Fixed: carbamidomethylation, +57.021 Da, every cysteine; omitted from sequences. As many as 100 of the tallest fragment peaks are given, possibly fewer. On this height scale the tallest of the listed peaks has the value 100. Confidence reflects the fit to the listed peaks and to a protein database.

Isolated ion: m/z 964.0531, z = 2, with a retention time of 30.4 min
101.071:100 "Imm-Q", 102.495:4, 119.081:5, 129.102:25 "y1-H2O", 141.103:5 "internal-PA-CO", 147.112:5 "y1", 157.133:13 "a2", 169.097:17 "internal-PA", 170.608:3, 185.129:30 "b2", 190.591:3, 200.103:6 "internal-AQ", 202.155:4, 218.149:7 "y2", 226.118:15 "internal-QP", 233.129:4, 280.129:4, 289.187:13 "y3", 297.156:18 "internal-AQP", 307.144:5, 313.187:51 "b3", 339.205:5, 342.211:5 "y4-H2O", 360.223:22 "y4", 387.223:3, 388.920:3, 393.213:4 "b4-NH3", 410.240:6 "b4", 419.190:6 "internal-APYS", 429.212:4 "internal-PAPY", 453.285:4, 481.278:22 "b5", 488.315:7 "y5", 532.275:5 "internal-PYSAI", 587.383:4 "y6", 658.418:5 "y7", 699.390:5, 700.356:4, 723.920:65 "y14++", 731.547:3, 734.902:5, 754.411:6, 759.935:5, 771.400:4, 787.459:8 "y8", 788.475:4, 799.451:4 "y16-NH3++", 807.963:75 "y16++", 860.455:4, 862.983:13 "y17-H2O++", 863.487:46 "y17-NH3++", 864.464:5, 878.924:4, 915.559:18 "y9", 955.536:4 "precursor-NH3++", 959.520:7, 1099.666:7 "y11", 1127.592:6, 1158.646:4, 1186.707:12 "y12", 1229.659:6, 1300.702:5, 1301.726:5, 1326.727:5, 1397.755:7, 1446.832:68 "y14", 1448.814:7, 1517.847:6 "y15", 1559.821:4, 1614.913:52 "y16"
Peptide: LAQPAPYSAIKEAVKAAAK (confidence 0.99)
Theoretical neutral mass: 1926.0938 Da
Bonds covered: 15 of 18
Protein: Glyceraldehyde-3-phosphate dehydrogenase, testis-specific (GAPDHS, O14556)
Species: Homo sapiens
Stretches of unproven order: L1-A2, P6-Y7, A9-I10

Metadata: Material from Homo sapiens was analysed. Digest: trypsin. Acquired with HCD fragmentation.